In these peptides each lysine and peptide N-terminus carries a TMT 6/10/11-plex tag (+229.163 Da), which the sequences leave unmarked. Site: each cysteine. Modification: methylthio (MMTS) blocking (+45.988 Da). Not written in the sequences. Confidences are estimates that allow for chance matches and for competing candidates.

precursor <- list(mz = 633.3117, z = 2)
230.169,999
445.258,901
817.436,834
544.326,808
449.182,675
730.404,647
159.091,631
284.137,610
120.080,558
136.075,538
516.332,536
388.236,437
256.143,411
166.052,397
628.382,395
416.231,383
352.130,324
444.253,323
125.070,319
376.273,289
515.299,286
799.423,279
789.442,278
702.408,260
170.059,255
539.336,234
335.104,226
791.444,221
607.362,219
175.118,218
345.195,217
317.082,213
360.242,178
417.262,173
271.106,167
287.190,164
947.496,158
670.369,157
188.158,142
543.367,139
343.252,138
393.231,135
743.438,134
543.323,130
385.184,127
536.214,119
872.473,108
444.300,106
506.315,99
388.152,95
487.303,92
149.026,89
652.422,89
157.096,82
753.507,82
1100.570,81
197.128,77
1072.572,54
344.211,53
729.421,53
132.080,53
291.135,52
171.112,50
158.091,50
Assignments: 166.052 -> y1 | 352.130 -> y2 | 449.182 -> y3 | 536.214 -> y4 | 287.190 -> b1 | 388.236 -> b2 | 445.258 -> b3 | 544.326 -> b4 | 730.404 -> b5 | 817.436 -> b6 | 1100.570 -> b8 | 385.184 -> y3-CH4SO | 799.423 -> b6-H2O | 360.242 -> a2 | 417.262 -> a3 | 516.332 -> a4 | 702.408 -> a5 | 789.442 -> a6 | 1072.572 -> a8 | 159.091 -> imm W | 230.169 -> intact tag
Assignment: GTGVWSPWM(ox) (99%)
Formula: C56[13C]4H85N12[15N]O15S; Intensity explained: 51%; Source protein: Arylsulfatase B (Arsb, P50430); Protein's organism: Rattus norvegicus; Observed mass: 1264.609 Da

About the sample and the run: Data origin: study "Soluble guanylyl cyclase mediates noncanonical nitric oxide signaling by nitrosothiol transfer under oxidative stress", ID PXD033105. Species in the dataset: Mus musculus and Rattus norvegicus. Proteins were proteolysed with trypsin. Instrument = Q Exactive HF.